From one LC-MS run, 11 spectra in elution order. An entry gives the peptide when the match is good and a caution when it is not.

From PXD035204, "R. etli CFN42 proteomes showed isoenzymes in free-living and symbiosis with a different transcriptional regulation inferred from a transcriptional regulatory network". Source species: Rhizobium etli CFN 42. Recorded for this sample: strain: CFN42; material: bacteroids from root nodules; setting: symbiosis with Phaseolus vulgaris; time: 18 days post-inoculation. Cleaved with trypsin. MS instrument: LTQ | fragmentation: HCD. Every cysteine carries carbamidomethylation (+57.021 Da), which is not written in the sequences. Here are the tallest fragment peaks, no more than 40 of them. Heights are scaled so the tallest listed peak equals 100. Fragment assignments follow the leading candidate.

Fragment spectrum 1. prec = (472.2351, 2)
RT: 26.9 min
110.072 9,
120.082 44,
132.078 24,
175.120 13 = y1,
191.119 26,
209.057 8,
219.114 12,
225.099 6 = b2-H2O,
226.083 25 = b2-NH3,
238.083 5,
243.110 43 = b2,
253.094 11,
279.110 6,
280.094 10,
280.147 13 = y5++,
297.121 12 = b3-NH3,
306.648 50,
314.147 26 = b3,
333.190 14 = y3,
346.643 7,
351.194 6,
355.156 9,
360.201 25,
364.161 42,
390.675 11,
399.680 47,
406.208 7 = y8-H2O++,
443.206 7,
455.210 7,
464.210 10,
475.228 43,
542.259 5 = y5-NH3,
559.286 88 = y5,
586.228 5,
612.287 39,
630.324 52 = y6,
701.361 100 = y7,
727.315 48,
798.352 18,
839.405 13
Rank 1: NQAAPEGTR
How sure: 99%
Formula: C37H62N14O15
Bond coverage: 5 of 8
Protein match: Oxidoreductase protein (mocA, Q2K6N8)
Measured neutral mass: 942.456 Da
Looks chimeric with: FADHDANR/2 at m/z 473.21, with b2 219.11, y3 360.20, y4 475.23, b5 586.23, y5 612.29, y6 727.32, y7 798.35

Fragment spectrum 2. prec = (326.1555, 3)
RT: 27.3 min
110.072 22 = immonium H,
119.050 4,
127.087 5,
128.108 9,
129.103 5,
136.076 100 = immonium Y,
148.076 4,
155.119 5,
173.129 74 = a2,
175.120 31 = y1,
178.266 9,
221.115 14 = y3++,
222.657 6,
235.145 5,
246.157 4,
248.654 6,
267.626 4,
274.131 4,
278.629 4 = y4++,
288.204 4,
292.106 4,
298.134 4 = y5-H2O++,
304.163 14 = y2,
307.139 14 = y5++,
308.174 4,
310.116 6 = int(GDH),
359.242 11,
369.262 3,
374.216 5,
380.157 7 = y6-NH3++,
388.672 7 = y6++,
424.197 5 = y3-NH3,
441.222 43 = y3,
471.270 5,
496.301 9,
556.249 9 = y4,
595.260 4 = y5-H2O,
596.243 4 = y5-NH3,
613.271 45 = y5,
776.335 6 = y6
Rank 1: TVYGDHER
How sure: 99%
Formula: C41H61N13O15
Bond coverage: 6 of 7
Protein match: Acetyl-coenzyme A synthetase (acsA, Q2K2T1)
Measured neutral mass: 975.445 Da

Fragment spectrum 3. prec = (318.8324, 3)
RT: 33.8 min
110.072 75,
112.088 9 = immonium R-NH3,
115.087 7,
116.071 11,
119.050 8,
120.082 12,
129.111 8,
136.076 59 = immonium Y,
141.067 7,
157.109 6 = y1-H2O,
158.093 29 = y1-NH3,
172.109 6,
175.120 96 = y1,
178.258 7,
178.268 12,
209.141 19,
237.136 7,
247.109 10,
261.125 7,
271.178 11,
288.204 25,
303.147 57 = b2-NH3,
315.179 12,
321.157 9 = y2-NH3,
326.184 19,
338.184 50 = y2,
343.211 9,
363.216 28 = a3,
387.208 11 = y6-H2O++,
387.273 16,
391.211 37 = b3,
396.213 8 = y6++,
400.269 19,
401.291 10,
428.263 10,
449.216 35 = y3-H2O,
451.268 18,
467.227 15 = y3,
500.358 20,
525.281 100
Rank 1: YRAPEYR
How sure: 99%
Formula: C43H63N13O12
Bond coverage: 5 of 6
Protein match: Parvulin-like PPIase (ppiD1, Q2K881)
Measured neutral mass: 953.475 Da

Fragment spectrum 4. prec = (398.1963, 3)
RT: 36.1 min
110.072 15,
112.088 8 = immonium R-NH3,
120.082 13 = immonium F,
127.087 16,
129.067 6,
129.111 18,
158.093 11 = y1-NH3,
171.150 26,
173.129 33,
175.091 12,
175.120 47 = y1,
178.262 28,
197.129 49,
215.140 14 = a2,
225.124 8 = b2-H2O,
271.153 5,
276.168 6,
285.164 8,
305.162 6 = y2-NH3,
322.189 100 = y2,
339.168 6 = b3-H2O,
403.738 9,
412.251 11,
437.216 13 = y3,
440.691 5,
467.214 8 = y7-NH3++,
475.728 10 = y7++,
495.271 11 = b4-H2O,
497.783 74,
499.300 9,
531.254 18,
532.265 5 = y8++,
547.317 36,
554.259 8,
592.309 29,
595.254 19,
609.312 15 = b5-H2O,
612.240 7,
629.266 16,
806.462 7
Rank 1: ELNRNEDFR
How sure: 99%
Formula: C49H77N17O18
Bond coverage: 5 of 8
Protein match: Alpha-galactoside ABC transporter, substrate-binding protein (agpA, Q2K083)
Measured neutral mass: 1191.567 Da

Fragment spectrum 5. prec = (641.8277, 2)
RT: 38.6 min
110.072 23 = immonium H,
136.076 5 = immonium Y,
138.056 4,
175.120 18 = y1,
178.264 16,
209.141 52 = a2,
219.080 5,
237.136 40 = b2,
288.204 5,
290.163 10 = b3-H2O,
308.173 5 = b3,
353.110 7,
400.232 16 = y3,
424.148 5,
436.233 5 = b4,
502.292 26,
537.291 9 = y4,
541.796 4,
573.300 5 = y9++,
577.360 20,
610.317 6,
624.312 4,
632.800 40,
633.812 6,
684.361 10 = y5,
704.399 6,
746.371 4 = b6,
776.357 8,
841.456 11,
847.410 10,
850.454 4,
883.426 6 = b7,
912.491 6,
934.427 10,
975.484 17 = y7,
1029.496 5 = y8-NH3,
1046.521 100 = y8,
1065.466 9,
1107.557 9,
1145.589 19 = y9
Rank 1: HVAQYFHPQR
How sure: 99%
Formula: C59H83N19O14
Bond coverage: 8 of 9
Protein match: Hypothetical conserved protein (RHE_CH02815, Q2K6F3)
Measured neutral mass: 1281.641 Da

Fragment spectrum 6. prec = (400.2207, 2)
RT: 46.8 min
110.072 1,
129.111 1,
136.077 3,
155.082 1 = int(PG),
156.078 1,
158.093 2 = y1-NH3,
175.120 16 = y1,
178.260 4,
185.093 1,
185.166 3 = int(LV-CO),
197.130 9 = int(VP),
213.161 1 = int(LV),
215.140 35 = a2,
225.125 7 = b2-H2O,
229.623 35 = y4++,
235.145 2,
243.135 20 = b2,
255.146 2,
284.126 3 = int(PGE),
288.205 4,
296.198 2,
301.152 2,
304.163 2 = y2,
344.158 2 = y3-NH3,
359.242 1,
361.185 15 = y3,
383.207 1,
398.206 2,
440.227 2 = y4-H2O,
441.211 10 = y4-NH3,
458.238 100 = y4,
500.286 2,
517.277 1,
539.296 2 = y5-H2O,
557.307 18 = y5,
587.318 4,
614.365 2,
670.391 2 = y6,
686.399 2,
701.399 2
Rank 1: ELVPGER
How sure: 99%
Formula: C34H58N10O12
Bond coverage: 6 of 6
Protein match: Hypothetical conserved protein (RHE_CH02636, Q2K6X8)
Measured neutral mass: 798.427 Da

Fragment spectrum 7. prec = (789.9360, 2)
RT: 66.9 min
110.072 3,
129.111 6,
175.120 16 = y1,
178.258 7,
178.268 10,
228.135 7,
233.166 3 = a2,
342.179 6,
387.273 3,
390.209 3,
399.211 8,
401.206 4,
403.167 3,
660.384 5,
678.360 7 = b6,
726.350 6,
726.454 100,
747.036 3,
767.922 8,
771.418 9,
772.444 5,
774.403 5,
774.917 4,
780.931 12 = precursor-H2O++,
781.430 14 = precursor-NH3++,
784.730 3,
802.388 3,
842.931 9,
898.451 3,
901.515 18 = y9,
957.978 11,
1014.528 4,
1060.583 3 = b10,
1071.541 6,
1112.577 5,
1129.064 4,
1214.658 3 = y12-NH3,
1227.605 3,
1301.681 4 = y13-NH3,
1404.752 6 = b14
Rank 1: LFSSSRPSVVTTAAR
How sure: 60%
Measured neutral mass: 1577.857 Da

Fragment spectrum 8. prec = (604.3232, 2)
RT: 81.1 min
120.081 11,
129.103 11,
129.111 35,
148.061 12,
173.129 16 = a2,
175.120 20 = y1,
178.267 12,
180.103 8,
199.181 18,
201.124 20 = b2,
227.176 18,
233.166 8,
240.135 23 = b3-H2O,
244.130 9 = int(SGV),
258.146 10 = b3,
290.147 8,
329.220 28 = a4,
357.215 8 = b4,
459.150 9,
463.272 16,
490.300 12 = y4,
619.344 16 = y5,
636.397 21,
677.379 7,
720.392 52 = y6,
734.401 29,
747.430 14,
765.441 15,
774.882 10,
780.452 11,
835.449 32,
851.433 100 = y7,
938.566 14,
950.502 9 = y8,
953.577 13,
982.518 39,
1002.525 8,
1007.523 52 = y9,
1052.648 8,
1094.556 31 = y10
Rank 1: LSGVMTETTIR
How sure: 99%
Formula: C50H90N14O18S
Bond coverage: 8 of 10
Protein match: GTPase HflX (hflX, Q2K8U5)
Measured neutral mass: 1206.632 Da

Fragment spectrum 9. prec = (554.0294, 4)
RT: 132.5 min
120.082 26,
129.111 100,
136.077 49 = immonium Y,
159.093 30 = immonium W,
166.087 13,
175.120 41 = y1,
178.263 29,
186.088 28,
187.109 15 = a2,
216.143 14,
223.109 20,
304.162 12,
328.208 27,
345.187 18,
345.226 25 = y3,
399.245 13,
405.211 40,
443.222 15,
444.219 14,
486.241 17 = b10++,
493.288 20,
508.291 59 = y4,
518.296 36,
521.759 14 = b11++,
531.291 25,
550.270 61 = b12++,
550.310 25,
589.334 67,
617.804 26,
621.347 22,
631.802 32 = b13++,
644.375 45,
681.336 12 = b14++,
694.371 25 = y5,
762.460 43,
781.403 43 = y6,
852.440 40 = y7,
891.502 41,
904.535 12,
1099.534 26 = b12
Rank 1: DVPHSHGVAAAGYVASWYAVR
How sure: 99%
Formula: C101H145N29O28
Bond coverage: 10 of 20
Protein match: Hypothetical conserved protein (RHE_PD00034, Q8KKW4)
Measured neutral mass: 2212.088 Da

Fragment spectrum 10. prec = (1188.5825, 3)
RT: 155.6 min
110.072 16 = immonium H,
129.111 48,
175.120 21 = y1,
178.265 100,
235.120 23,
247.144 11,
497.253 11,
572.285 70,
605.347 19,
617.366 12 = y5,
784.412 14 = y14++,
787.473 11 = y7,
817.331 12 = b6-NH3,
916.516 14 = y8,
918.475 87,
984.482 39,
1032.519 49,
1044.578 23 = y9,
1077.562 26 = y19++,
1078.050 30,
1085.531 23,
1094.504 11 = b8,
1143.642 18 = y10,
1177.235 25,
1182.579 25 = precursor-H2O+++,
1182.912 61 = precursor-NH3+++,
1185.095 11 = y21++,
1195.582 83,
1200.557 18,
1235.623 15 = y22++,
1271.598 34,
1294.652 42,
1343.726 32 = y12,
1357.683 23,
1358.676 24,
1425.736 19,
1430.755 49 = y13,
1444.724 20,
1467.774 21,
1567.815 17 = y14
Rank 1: QYYQHNFLTSQPDLNFHSAEVQEAVLETVR
How sure: 90%
Formula: C159H235N43O51
Bond coverage: 12 of 29
Protein match: Probable alpha-glucosidase protein (RHE_CH03095, Q2K5M5)
Measured neutral mass: 3562.726 Da

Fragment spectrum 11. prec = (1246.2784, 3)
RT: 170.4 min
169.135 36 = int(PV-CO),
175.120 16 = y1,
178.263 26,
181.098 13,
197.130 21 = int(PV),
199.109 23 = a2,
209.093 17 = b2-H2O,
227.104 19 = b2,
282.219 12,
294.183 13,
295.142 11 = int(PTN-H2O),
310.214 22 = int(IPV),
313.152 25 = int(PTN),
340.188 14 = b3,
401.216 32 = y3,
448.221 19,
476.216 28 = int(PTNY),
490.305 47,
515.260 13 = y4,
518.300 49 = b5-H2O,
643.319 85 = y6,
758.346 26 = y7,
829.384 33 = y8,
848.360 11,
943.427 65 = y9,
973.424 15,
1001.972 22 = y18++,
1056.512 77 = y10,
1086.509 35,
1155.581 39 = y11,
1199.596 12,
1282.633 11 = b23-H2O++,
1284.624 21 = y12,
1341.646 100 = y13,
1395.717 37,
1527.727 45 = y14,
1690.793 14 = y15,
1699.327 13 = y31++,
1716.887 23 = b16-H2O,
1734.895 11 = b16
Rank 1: EPIPVLPTVHYNM(ox)GGIPTNYWGEVLNADGANPER
How sure: 90%
Formula: C167H250N44O52S
Bond coverage: 16 of 33
Protein match: Succinate dehydrogenase flavoprotein subunit (sdhA, Q2K3E5)
Measured neutral mass: 3735.813 Da